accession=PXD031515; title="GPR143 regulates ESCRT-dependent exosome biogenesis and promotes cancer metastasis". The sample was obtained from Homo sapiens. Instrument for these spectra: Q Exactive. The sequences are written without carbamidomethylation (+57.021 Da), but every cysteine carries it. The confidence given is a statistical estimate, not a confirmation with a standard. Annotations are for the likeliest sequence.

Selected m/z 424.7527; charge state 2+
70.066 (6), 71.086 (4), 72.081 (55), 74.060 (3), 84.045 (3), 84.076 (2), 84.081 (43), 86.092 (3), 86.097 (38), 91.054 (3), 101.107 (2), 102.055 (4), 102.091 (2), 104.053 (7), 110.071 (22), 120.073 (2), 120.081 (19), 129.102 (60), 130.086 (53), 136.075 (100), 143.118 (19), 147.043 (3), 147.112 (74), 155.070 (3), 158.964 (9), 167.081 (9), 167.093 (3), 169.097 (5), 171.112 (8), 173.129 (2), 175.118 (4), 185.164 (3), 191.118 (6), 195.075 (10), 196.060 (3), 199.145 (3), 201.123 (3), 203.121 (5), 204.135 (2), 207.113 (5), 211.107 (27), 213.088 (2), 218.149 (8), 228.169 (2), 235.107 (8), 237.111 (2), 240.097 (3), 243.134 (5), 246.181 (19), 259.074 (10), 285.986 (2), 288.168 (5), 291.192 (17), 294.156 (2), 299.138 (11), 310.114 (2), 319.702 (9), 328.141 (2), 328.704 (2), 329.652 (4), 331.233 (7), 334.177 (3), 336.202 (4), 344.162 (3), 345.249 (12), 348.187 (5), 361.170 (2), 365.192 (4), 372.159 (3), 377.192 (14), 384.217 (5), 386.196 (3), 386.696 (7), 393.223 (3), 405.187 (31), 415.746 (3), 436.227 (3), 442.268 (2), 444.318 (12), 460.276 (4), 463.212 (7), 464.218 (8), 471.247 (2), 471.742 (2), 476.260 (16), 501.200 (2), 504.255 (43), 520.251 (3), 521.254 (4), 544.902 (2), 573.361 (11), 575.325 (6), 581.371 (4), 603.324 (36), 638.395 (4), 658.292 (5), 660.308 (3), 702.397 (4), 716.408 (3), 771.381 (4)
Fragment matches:
72.081 → imm. V
84.081 → imm. K-NH3
101.107 → imm. K
120.081 → imm. F
129.102 → y1-H2O
130.086 → y1-NH3
147.112 → y1
228.169 → y2-H2O
246.181 → y2
345.249 → y3
415.746 → parent-H2O++
476.260 → a4
504.255 → b4
575.325 → a5
603.324 → b5
702.397 → b6
Shortlist:
  [+42.0106]-FSARVVK [good]
Mods: acetylation on the N-terminus
Molecular formula: C39H65N11O10
Calculated mass: 847.4916 Da
Precursor error: -0.9 ppm
Matched intensity: 43%
Measured neutral mass: 847.491 Da